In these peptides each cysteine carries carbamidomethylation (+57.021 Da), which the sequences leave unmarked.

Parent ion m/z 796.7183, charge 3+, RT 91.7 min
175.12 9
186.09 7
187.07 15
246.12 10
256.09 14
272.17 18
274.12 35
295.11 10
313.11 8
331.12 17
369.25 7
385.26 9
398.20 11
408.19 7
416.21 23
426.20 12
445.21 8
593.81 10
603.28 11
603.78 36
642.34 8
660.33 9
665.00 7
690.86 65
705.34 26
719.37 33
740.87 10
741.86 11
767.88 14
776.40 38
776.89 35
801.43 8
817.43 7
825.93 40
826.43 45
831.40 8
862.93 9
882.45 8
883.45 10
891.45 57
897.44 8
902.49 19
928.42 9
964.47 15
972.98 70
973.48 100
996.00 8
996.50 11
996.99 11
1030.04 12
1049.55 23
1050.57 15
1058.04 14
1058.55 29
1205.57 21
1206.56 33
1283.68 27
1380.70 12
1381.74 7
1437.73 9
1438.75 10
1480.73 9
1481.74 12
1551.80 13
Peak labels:
175.12 y(1)
187.07 internal EG
256.09 b(3)-18
272.17 y(2)
295.11 internal YM
313.11 b(4)-18
331.12 b(4)
385.26 y(3)
426.20 b(5)-18
593.81 y(10)^2+
642.34 y(11)^2+
690.86 y(12)^2+
719.37 y(13)^2+
767.88 y(14)-17^2+
776.40 y(14)^2+
801.43 y(7)
817.43 y(15)-17^2+
825.93 y(15)^2+
826.43 y(15)^2+ 13C
882.45 y(16)-18^2+
891.45 y(16)^2+
902.49 y(8)
964.47 y(17)-17^2+
972.98 y(17)^2+
973.48 y(17)^2+ 13C
1049.55 y(9)
1058.04 y(19)^2+
1058.55 y(19)^2+ 13C
1283.68 y(11)
1380.70 y(12)
1437.73 y(13)
1551.80 y(14)
Candidate sequences:
1. GSEGLYMVNGPPHFTESTVLPR (very likely)
Chemical formula: C106H162N28O33S
Monoisotopic mass: 2387.1580 Da
Cleavages seen: 16 of 21
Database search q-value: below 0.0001
Order not shown by the fragments: G1-E3, E16-V19

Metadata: The sample material stems from Cricetulus griseus. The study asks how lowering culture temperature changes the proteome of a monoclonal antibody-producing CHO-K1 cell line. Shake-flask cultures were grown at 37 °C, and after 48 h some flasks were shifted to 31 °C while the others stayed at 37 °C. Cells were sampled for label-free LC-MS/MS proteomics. The sample was digested using trypsin. MS/MS on Orbitrap Eclipse, fragmentation by HCD.